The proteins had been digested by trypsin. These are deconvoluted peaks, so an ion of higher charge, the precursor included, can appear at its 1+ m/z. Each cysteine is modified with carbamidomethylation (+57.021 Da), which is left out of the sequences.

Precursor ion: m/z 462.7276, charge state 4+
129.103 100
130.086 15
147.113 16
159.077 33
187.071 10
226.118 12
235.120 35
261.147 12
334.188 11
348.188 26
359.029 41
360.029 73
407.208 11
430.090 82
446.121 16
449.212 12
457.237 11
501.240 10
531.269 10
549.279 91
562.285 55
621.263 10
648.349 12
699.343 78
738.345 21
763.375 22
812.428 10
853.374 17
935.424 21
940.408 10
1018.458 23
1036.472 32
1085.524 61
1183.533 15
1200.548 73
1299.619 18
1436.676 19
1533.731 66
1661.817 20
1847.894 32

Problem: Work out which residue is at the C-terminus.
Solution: Lysine (K)

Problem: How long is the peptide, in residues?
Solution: It has 17 residues.

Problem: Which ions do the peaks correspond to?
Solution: 129.10 is y1-H2O, 549.28 is b5, 699.34 is y6, 1200.55 is y11, 1533.73 is y14, 1085.52 is y10, 562.29 is y5, 235.12 is internal-PH, 159.08 is a2, 1036.47 is b10, 1847.89 is p, 348.19 is y3, 1018.46 is b10-H2O, 763.38 is b7, 935.42 is b9, 1661.82 is y15, 1436.68 is y13, 1299.62 is y12, 147.11 is y1, 1183.53 is y11-NH3, 130.09 is y1-NH3, 648.35 is b6, 449.21 is internal-PHVN[+0.9840], 334.19 is internal-PHV, 457.24 is y8^2, 621.26 is internal-PHVN[+0.9840]GD, 531.27 is b5-H2O, 187.07 is b2, 812.43 is y7

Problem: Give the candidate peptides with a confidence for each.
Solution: DAKPHVN[+0.9840]GDTLHVDSNK (99%)